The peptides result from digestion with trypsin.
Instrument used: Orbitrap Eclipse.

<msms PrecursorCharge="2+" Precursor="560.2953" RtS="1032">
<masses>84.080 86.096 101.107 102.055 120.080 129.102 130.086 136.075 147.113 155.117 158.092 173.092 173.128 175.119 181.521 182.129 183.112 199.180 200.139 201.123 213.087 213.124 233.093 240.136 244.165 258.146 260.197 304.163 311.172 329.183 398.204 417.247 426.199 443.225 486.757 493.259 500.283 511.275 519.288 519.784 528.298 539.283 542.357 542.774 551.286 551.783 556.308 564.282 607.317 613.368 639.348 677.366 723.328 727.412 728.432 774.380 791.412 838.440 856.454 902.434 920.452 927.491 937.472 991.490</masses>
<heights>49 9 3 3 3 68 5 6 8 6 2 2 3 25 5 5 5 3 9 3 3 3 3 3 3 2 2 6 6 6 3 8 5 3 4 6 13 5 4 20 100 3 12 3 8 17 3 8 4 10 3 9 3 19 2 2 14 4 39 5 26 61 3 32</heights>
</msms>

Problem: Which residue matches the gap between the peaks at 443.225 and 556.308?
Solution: Observed 113.083, residue mass 113.084, matched to leucine or isoleucine (L/I).

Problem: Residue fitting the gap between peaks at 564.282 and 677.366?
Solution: The distance between the peaks is 113.084, which fits the residue mass of leucine or isoleucine (L/I), 113.084.

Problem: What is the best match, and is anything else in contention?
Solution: KAENLM(+15.99)LER [confident]

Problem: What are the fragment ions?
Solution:
- 528.298: precursor-CH4SO^2+
- 927.491: y8-CH4SO
- 84.080: Imm-K-NH3
- 856.454: y7-CH4SO
- 991.490: y8
- 920.452: y7
- 175.119: y1
- 727.412: y6-CH4SO
- 551.783: precursor-NH3^2+
- 791.412: y6
- 500.283: y4-CH4SO
- 613.368: y5-CH4SO
- 200.139: b2
- 677.366: y5
- 86.096: Imm-L/I
- 551.286: precursor-H2O^2+
- 564.282: y4
- 417.247: y3
- 329.183: b3
- 311.172: b3-H2O
- 304.163: y2
- 426.199: b4-NH3
- 183.112: b2-NH3
- 902.434: y7-H2O
- 182.129: b2-H2O
- 639.348: b6-CH4SO
- 539.283: b5-NH3
- 556.308: b5
- 101.107: a1
- 102.055: Imm-E
- 443.225: b4
- 158.092: y1-NH3
- 774.380: y6-NH3

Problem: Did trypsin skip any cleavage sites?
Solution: The number of missed sites is 1: after K1.

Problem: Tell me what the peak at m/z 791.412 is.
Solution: The annotation at m/z 791.412 is y6, which stands for the last 6 residues (NLMLER), charge 1+.